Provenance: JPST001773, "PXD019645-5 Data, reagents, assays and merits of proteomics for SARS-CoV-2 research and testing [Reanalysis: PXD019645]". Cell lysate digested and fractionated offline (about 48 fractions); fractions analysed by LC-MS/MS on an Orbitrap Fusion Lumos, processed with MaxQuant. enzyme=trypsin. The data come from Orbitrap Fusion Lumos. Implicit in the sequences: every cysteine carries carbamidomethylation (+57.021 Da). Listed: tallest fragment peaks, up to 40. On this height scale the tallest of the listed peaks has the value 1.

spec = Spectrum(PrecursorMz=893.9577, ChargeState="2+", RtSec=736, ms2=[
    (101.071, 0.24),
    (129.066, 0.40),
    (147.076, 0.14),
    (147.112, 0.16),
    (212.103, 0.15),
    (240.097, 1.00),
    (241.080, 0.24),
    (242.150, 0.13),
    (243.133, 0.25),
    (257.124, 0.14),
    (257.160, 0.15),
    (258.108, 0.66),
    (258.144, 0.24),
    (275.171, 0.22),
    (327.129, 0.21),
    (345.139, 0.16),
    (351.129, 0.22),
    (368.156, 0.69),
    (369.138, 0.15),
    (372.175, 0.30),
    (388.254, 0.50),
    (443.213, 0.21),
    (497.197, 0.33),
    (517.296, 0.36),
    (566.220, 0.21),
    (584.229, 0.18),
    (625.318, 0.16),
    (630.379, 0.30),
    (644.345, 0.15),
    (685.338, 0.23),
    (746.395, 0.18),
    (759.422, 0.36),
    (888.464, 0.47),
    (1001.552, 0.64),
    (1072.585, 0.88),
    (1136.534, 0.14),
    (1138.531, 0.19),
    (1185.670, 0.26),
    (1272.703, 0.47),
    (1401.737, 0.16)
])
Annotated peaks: immonium Q 101.07; y1 147.11; b2-H2O 240.10; b2-NH3 241.08; LQ internal 242.15; LE internal 243.13; QQ internal 257.12; y2-H2O 257.16; b2 258.11; y2-NH3 258.14; y2 275.17; QES-H2O internal 327.13; QES internal 345.14; b3-H2O 368.16; b3-NH3 369.14; LEE internal 372.18; y3 388.25; ALEE internal 443.21; b4-H2O 497.20; y4 517.30; b5-H2O 584.23; y5 630.38; y6 759.42; y7 888.46; y8 1001.55; y9 1072.59; y10 1185.67; y11 1272.70; y12 1401.74
Top candidate: EQQESLALEELELQK
Probability: 0.99
PTMs: none; Molecular formula: C76H127N19O30; Precursor error: +0.7 ppm; Matched intensity: 82%; Cleavages seen: 13 of 14; Order not fixed by the main ion series: E1-Q2